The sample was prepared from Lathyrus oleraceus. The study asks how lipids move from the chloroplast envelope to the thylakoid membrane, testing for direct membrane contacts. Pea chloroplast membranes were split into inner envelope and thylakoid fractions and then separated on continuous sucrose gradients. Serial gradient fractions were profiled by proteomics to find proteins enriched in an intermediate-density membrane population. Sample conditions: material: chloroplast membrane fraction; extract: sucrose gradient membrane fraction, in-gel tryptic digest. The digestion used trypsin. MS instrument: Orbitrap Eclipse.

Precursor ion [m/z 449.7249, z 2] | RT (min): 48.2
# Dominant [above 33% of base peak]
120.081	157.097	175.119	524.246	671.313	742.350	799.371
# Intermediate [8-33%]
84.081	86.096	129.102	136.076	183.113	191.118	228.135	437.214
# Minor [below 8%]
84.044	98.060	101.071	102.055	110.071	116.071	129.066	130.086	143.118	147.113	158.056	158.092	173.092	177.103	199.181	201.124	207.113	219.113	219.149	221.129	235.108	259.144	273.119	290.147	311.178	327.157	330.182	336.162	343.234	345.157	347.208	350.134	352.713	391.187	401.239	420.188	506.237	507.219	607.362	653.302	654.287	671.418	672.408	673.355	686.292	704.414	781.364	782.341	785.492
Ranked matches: {"VGAFSFDR": "99%"}
Theoretical neutral mass: 897.4345 Da | Mass error: +0.9 ppm | Share of listed intensity explained: 78% | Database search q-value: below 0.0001 | Source protein: AIG1-type G domain-containing protein (KIW84_050071, A0A9D4WKN5) | Residues: 505-512 | Organism: Pisum sativum | Stretches of unproven order: none
Matched peaks: 175.119 [y1], 290.147 [y2], 437.214 [y3], 524.246 [y4], 671.313 [y5], 336.162 [y5^2], 742.350 [y6], 799.371 [y7], 157.097 [b2], 228.135 [b3], 158.092 [y1-NH3], 273.119 [y2-NH3], 420.188 [y3-NH3], 506.237 [y4-H2O], 507.219 [y4-NH3], 653.302 [y5-H2O], 654.287 [y5-NH3], 327.157 [y5-H2O^2], 781.364 [y7-H2O], 782.341 [y7-NH3], 391.187 [y7-H2O^2], 129.102 [a2], 101.071 [int GA-CO], 129.066 [int GA], 191.118 [int AF-CO], 207.113 [int FS-CO], 219.113 [int AF], 235.108 [int FS], 350.134 [int SFD], 120.081 [imm F]